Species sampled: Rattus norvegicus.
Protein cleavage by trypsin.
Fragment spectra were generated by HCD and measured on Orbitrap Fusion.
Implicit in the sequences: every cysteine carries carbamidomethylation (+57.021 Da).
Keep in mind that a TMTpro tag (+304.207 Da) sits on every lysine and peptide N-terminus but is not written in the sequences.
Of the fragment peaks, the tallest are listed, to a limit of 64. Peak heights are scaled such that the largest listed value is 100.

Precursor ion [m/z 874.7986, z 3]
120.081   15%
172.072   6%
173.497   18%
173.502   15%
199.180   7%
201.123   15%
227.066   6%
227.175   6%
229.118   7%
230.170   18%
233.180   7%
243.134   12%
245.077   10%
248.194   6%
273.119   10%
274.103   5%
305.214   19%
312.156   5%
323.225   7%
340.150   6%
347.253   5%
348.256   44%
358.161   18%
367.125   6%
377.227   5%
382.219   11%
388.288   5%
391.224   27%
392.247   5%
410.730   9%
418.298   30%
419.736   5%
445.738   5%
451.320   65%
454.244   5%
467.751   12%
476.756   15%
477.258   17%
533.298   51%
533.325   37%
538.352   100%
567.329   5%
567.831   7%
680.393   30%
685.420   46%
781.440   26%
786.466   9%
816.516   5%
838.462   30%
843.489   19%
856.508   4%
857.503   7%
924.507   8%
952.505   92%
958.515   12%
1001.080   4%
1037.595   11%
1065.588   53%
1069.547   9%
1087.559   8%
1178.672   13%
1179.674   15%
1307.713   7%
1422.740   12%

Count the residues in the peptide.
Length: 18 residues.

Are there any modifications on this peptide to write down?
No reportable modification.

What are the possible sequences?
LDFTGNLIEDIEDGTFSK
Est. probability: 0.99
Competing matches: none in contention

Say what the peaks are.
[(120.081, "F immonium"), (172.072, "int GN"), (199.180, "int LI-CO"), (201.123, "int DI-CO"), (227.066, "int ED-H2O"), (227.175, "int LI"), (229.118, "int DI"), (243.134, "int IE"), (245.077, "int ED"), (273.119, "int TGN"), (274.103, "int DGT"), (305.214, "whole tag"), (340.150, "int IED-H2O"), (358.161, "int IED"), (418.298, "b1"), (451.320, "y1"), (533.325, "b2"), (538.352, "y2"), (680.393, "b3"), (685.420, "y3"), (781.440, "b4"), (786.466, "y4"), (838.462, "b5"), (843.489, "y5"), (924.507, "a6"), (952.505, "b6"), (958.515, "y6"), (1037.595, "a7"), (1065.588, "b7"), (1069.547, "y7-H2O"), (1087.559, "y7"), (1178.672, "b8"), (1179.674, "b8 isotope"), (1307.713, "b9"), (1422.740, "b10")]